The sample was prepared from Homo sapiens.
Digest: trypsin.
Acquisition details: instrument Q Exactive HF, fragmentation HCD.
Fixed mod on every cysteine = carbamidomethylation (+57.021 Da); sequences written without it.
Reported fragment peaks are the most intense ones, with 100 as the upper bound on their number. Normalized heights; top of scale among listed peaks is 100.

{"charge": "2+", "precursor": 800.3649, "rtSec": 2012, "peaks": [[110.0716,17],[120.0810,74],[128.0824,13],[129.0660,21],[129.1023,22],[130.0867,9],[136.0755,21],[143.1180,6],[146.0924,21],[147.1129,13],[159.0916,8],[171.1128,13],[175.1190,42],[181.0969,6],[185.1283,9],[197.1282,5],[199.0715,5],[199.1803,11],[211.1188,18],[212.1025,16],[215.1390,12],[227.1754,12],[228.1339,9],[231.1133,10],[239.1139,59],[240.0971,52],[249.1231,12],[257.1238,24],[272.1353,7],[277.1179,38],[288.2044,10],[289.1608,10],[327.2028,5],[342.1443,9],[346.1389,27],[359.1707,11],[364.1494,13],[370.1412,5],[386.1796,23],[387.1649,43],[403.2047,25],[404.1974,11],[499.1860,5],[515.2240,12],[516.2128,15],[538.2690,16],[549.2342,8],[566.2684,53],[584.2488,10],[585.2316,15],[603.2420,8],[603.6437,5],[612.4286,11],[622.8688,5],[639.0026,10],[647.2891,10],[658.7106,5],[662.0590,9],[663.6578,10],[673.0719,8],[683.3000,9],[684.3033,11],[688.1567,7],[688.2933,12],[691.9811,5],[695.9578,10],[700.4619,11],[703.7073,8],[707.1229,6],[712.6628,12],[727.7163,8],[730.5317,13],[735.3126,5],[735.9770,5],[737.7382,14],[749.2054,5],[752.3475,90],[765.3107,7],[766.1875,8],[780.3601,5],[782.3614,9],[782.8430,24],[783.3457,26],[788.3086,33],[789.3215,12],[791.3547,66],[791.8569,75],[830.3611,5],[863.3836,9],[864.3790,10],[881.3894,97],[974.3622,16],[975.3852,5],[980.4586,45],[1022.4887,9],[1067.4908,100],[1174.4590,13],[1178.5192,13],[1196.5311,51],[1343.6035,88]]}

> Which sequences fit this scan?
QQFESVEWYNNR
Chance of being right: 0.99

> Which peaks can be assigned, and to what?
{"imm F": 120.0810, "imm Y": 136.0755, "imm W": 159.0916, "y1": 175.1190, "b2-18": 239.1139, "b2-17": 240.0971, "int(FE-28)": 249.1231, "b2": 257.1238, "y2-17": 272.1353, "int(FE)": 277.1179, "y2": 289.1608, "int(FES-18)": 346.1389, "int(FES)": 364.1494, "b3-18": 386.1796, "b3-17": 387.1649, "y3": 403.2047, "b3": 404.1974, "b4-18": 515.2240, "b4-17": 516.2128, "y4": 566.2684, "b5-17": 603.2420, "y5": 752.3475, "p-18^2": 791.3547, "p-17^2": 791.8569, "b7-18": 830.3611, "y6-18": 863.3836, "y6": 881.3894, "y7": 980.4586, "y8": 1067.4908, "y9-18": 1178.5192, "y9": 1196.5311, "y10": 1343.6035}

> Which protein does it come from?
Endoribonuclease Dicer (DICER1, Q9UPY3), residues 393 to 404.

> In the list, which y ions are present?
y1, y2, y3, y4, y5, y6, y7, y8, y9 and y10.

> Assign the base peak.
m/z 1067.4908 is assigned as y8, that is, the last 8 residues (SVEWYNNR), charge 1+.